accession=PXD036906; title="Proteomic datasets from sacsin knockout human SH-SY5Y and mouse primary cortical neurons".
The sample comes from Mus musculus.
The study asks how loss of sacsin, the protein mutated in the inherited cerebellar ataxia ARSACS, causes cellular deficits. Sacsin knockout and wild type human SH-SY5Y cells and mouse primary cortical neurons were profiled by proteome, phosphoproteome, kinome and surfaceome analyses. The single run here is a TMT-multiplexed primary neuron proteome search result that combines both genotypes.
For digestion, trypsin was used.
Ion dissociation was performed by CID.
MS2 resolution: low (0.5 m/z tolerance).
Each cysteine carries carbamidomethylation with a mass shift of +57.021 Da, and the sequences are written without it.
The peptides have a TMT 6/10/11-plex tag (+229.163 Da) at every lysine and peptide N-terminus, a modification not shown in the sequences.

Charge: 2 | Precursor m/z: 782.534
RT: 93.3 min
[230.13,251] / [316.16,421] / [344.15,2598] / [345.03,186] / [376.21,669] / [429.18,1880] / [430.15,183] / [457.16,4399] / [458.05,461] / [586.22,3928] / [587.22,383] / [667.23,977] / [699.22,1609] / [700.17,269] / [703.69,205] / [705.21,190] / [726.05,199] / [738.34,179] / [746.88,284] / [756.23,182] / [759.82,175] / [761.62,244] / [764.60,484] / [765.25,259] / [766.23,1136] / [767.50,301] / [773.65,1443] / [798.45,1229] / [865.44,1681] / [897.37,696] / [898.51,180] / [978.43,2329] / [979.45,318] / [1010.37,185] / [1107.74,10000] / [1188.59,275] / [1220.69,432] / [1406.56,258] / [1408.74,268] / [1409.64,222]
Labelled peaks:
316.16: a1
344.15: b1
376.21: y1
429.18: a2
457.16: b2
458.05: b2 isotope
586.22: y3
587.22: y3 isotope
667.23: b4
699.22: y4
700.17: y4 isotope
766.23: b5
773.65: p-18(2+)
798.45: y5
865.44: b6
897.37: y6
898.51: y6 isotope
978.43: b7
979.45: b7 isotope
1107.74: y8
1188.59: b9
1220.69: y9
Best hit: NIPIVVLPLK
Match confidence: 99%
Formula: C70[13C]8H136N14[15N]2O16; Calculated monoisotopic mass: 1563.0529 Da; Bond coverage: 7 of 9; From protein: Immunoglobulin superfamily member 3 (Igsf3, Q6ZQA6); Precursor neutral mass: 1563.053 Da